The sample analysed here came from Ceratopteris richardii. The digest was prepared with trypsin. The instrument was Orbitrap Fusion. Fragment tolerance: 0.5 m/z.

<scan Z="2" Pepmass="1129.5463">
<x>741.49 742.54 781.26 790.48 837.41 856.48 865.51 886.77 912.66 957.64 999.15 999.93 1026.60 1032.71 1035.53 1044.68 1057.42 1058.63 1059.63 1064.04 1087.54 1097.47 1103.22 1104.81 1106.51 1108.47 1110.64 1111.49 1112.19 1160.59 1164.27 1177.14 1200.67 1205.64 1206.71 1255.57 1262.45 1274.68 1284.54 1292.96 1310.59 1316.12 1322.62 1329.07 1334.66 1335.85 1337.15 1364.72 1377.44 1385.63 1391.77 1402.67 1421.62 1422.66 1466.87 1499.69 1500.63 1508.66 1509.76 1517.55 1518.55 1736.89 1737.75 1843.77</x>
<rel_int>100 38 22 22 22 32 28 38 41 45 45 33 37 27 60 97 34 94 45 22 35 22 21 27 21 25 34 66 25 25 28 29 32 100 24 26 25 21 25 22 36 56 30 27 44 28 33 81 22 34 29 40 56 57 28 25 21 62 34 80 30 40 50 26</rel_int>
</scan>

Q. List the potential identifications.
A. AVYTSGGNSSEFTTDPIDVVAK
Probability: 99%

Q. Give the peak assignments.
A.
741.49: y7
856.48: y8
957.64: y9
1058.63: y10
1205.64: y11
1334.66: y12
1421.62: y13
1508.66: y14
1736.89: y17
912.66: y18^2+
1044.68: y20^2+
837.41: b9
1200.67: b12
1402.67: b14
1517.55: b15
1284.54: b13-NH3
1499.69: b15-H2O
742.54: y7 isotope
1059.63: y10 isotope
1206.71: y11 isotope
1335.85: y12 isotope
1422.66: y13 isotope
1509.76: y14 isotope
1518.55: b15 isotope
1737.75: y17 isotope